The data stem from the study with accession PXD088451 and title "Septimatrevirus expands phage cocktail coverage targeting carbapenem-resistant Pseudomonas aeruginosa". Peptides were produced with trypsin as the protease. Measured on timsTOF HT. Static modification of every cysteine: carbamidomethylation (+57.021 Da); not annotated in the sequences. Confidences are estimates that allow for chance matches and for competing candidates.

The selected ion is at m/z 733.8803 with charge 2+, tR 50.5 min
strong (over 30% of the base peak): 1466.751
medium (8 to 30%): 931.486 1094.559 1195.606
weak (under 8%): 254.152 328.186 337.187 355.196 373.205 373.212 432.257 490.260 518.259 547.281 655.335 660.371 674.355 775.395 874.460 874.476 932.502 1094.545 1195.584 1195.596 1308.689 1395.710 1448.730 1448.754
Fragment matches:
m/z 432.257: y3
m/z 547.281: y4
m/z 660.371: y5
m/z 775.395: y6
m/z 874.460: y7
m/z 931.486: y8
m/z 1094.545: y9
m/z 1195.596: y10
m/z 1308.689: y11
m/z 1395.710: y12
m/z 373.205: b4
m/z 254.152: b3-H2O
m/z 355.196: b4-H2O
m/z 518.259: b5-H2O
m/z 674.355: b7-H2O
m/z 1466.751: p
m/z 328.186: internal VDL
Proposed peptide: ASLTYGVDLDREK [confident]
Mods: none
Monoisotopic mass: 1465.7413 Da
Precursor error: +3.3 ppm
Explained intensity: 81%
Cleavages seen: 10 of 12
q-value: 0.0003
Residues the ladder does not order: R11-K13